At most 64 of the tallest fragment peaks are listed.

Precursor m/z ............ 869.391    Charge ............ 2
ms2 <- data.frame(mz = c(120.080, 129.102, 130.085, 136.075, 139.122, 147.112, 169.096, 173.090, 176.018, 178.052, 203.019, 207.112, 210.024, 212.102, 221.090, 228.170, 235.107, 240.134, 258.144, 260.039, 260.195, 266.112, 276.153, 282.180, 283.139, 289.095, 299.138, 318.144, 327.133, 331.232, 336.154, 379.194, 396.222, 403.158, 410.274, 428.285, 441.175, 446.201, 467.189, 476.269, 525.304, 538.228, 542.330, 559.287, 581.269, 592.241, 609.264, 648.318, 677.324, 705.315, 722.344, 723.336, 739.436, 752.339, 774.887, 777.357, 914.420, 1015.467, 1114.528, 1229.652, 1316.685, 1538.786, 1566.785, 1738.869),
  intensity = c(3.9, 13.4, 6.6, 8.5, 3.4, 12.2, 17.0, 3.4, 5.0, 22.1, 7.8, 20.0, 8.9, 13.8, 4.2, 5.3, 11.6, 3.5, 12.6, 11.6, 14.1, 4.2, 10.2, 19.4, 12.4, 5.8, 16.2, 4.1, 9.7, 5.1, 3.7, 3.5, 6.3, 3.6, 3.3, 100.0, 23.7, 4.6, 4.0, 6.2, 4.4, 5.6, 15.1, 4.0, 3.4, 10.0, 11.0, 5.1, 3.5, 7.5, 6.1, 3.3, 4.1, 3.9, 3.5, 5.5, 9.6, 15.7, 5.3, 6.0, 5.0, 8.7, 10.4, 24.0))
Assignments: a2 at 207.11, y9 at 1015.47, y1-H2O at 129.10, y2-H2O at 258.14, y1 at 147.11, b2 at 235.11, y2 at 276.15, y8 at 914.42, y1-NH3 at 130.09, y4 at 476.27, y7 at 777.36, y10 at 1114.53, y6 at 648.32, b3-H2O at 318.14, imm(F) at 120.08, y13 2+ at 752.34, b3 at 336.15
First choice: SFTC(cam)QVTHEGDTVEK (near certain)
Explained intensity: 24% | Order not fixed by the main ion series: S1-F2, C4-Q5, G10-D11, T12-V13

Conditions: The origin of the sample is Mus musculus. Conditions of this sample: strain: C57BL/6J; material: testis; time: 8 weeks of age; extract: calmodulin immunoprecipitation eluate. Digestion was done with trypsin. Data were collected on Q Exactive HF. Multiply charged fragments may be listed at their singly charged m/z, since the data were charge-deconvoluted.